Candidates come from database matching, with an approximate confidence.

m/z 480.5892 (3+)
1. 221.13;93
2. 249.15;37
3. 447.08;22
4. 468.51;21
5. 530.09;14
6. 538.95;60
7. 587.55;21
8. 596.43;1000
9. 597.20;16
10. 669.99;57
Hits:
1) TFDQGYTLKPAAK - 85%
Share of listed intensity explained: 96%
Backbone bonds with an ion: 3 of 12
Organism: Bemisia tabaci
Measured neutral mass: 1438.746 Da
Stretches of unproven order: Q4-K13
Fragment assignments:
221.13,a2
249.15,b2
447.08,y12^3+
538.95,y10^2+
587.55,y11-H2O^2+
596.43,y11^2+
669.99,y12^2+

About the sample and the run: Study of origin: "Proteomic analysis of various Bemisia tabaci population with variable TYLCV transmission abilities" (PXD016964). Sample from Bemisia tabaci. The sample: material: whole adult insects; medium: cotton seedlings. Enzyme: trypsin. Acquisition instrument: LTQ Orbitrap Velos. Expect fragment mass errors of up to 0.5 m/z.